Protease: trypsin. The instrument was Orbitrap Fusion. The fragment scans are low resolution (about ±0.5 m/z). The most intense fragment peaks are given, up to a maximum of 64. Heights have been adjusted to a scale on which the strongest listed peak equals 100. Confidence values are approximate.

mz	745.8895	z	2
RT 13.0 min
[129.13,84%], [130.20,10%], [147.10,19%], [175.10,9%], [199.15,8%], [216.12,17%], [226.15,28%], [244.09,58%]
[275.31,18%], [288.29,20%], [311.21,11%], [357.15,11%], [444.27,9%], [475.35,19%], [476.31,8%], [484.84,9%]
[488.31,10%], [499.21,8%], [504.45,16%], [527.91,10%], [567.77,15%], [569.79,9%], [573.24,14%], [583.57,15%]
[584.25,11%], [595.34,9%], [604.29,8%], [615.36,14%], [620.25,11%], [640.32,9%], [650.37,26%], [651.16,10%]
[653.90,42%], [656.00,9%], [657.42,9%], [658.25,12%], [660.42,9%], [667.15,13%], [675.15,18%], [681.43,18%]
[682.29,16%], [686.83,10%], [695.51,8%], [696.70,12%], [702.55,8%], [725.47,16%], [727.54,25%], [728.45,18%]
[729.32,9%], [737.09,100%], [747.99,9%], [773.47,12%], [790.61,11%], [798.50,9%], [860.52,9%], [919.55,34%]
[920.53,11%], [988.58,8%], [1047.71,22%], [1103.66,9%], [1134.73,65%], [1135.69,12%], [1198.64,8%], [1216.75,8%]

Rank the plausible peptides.
ENISKEDAESLKK (almost certain)

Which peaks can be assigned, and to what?
129.13 [y1-H2O], 147.10 [y1], 216.12 [a2], 226.15 [b2-H2O], 244.09 [b2], 275.31 [y2], 357.15 [b3], 444.27 [b4], 475.35 [y4], 476.31 [y4 iso1], 604.29 [y5], 657.42 [y6-H2O], 681.43 [y12 2+], 737.09 [prec-H2O 2+], 773.47 [y7-NH3], 790.61 [y7], 798.50 [b7-H2O], 919.55 [y8], 920.53 [y8 iso1], 1047.71 [y9], 1103.66 [b10], 1134.73 [y10], 1135.69 [y10 iso1], 1198.64 [b11-H2O], 1216.75 [b11]

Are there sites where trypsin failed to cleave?
2 found, after K5 and K12.